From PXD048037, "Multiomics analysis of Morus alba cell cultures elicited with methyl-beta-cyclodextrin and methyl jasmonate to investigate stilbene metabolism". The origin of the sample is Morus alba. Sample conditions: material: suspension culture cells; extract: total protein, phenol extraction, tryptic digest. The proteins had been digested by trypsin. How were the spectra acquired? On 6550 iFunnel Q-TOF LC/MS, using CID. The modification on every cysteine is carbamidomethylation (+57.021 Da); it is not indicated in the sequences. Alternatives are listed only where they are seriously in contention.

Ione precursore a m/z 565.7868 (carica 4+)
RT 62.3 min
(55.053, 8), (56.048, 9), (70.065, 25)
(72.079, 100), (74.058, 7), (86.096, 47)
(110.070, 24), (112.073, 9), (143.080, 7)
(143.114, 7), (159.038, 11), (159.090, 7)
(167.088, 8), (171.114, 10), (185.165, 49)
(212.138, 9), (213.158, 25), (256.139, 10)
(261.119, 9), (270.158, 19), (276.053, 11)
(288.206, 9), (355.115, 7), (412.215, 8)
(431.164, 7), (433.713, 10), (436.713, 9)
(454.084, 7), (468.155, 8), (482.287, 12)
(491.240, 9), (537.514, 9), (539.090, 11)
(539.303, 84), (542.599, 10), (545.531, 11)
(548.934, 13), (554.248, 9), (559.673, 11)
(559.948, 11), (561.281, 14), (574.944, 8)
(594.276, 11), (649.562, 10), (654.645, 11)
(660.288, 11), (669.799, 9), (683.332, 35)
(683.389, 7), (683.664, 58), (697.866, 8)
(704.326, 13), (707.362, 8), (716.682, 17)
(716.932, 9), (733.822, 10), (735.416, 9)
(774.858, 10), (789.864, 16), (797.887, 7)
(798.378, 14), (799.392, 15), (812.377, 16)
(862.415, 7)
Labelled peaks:
y2: 288.21
y4: 482.29
y5: 539.30
y5^2+: 270.16
y10^2+: 554.25
y19^3+: 683.33
b2: 213.16
a2: 185.17
precursor-18^4+: 561.28
imm P: 70.07
imm V: 72.08
imm L/I: 86.10
imm H: 110.07
y19^3+ 13C: 683.66
Leading candidate: LVSTSEVILPNSENTVGGHLR with a calcium ion in place of two protons (+37.947 Da); the site is not settled
Probability correct: 0.30